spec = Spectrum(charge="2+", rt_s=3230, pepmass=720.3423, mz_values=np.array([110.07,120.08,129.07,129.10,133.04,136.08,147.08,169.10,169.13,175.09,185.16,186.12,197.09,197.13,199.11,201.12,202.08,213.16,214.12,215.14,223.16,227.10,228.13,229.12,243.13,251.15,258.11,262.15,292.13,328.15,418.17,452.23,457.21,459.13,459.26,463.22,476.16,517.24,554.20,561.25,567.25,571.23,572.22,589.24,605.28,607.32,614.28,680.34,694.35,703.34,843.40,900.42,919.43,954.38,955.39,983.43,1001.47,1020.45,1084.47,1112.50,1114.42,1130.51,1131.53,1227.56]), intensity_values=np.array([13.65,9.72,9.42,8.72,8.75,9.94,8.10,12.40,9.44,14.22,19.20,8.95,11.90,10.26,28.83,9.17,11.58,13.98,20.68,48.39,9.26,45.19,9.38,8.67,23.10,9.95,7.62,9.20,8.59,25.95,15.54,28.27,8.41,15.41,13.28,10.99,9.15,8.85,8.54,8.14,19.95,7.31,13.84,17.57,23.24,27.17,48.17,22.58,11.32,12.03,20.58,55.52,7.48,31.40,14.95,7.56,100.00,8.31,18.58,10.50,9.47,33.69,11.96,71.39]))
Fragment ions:
607.32: y5
694.35: y6
983.43: y8
1084.47: y9
243.13: b2
129.10: y1-18
919.43: y8-64
215.14: a2
133.04: C(cam) immonium
Best match: EIITC[Carbamidomethyl]ESAELM[Oxidation]K
Chance of being right: 65%
Other possibilities: something unlisted, probability 35%
Measured neutral mass: 1438.670 Da

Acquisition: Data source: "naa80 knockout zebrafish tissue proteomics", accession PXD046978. The biological source of the sample is Danio rerio. Tissue lysis in NP-40 buffer, reduction/alkylation, protein aggregation capture on magnetic beads, trypsin/LysC digestion, C18 desalting; nanoLC 50 cm C18, 195 min gradient, Orbitrap Exploris 480 DDA Top15 HCD. Experimental condition: material: gut; genotype: wild type. Proteolysis was carried out with trypsin. Mass spectrometer: Orbitrap Exploris 480. Fragmentation method: HCD.